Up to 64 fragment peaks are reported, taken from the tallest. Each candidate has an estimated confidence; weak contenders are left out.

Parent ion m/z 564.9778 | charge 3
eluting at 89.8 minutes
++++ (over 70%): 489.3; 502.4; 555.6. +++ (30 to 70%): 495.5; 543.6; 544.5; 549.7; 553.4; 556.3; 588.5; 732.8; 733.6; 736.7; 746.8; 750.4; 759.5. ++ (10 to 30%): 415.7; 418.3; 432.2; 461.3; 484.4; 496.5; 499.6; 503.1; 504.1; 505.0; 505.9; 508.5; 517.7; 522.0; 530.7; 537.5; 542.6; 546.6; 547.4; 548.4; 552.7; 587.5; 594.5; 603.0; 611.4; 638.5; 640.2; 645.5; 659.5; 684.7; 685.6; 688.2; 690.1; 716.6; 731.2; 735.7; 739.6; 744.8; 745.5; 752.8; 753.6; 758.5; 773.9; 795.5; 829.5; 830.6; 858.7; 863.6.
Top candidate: KTEIDYINGAVATLGK
Est. probability: 0.99
Could also be: n/a
PTMs: none
Formula: C75H125N19O25
Calculated monoisotopic mass: 1691.9094 Da
Bonds covered: 10 of 15
Source protein: 2-dehydropantoate 2-reductase (apbA, A0A0H3KAD7)
Location: 269-284
Species: Staphylococcus aureus
Measured neutral mass: 1691.912 Da
Labelled peaks: 418.3: y4 | 489.3: y5 or b8++ | 553.4: b10++ | 587.5: b5 | 588.5: y6 | 611.4: y12++ | 638.5: b12++ | 659.5: y7 | 716.6: y8 | 732.8: y14++ | 745.5: b14++ | 750.4: b6 | 773.9: b15++ or y15-H2O++ | 830.6: y9 | 863.6: b7

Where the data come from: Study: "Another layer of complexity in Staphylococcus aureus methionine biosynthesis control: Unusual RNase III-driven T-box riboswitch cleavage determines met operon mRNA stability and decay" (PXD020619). Sample species: Staphylococcus aureus subsp. aureus str. Newman. The sample: strain: Newman; material: cells; medium: chemically defined medium without methionine; treatment: methionine addition after methionine deprivation; dose: 10 mM methionine; time: 60 min after methionine addition; method: Orbitrap Elite, label-free. The enzyme used for digestion was trypsin. Peptide fragmentation: CID. The fragment scans are low resolution (about ±0.5 m/z).